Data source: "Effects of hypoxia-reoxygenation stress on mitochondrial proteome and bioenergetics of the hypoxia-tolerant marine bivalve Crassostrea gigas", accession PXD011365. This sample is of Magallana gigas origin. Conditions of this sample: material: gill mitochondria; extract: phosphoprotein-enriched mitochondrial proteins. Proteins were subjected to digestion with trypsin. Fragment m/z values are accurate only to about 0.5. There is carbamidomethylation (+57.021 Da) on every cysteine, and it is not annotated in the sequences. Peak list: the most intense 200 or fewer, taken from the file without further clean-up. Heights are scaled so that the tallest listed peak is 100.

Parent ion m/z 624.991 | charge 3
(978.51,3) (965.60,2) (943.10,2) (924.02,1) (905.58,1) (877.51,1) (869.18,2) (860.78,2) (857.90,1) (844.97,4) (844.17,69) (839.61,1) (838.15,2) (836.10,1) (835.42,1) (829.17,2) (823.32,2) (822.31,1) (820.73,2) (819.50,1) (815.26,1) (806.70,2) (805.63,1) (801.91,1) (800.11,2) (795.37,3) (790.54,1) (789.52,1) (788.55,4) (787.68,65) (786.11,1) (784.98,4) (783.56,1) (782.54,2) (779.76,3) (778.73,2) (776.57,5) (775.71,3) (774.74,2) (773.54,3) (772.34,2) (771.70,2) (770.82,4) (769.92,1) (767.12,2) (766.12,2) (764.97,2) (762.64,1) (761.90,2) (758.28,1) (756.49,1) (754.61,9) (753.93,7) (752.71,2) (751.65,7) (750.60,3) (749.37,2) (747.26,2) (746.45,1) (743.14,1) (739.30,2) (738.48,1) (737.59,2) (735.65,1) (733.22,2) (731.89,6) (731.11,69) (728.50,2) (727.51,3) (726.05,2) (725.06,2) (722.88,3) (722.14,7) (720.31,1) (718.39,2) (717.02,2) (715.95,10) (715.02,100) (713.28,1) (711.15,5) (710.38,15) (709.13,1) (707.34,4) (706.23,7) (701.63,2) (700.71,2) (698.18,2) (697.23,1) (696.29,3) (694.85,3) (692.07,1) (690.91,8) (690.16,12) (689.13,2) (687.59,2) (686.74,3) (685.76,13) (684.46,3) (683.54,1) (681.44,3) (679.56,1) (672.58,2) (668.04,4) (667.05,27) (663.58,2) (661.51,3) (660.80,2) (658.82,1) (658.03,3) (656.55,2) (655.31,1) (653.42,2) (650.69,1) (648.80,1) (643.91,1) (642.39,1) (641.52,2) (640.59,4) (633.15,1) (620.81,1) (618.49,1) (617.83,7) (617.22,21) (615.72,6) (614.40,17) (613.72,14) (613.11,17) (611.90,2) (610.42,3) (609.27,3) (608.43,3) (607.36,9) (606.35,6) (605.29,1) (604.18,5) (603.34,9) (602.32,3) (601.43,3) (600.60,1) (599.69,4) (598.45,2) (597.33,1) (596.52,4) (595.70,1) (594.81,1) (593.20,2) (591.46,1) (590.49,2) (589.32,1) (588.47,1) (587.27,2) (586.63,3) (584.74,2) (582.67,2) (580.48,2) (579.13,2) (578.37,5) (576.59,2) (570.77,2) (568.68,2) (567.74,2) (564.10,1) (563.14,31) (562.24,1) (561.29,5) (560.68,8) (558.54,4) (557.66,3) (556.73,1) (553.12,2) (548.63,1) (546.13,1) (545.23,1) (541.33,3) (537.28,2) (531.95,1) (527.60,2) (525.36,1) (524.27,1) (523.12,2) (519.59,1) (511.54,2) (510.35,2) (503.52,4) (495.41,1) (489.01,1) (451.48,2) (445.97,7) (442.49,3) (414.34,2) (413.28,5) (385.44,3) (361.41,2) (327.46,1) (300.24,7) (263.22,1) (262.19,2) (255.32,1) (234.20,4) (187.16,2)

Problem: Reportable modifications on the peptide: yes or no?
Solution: None to report.

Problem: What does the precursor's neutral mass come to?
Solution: 1871.951 Da, obtained as 3 × (m/z − 1.00728).

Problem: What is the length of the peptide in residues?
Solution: 15 amino acid residues.

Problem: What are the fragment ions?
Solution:
ion	m/z
y11²⁺	731.11
y13²⁺	844.17
y12²⁺	787.68
y13³⁺	563.14
y10²⁺	667.05
y9²⁺	617.22
y8²⁺	560.68
b3	300.24
b4	413.28
b5	541.33
b4 M+1	414.34

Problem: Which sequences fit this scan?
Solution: GELLQVLDDTRNWWK, probability 99%

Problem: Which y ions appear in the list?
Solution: y8, y9, y10, y11, y12 and y13.

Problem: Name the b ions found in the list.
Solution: b3, b4 and b5.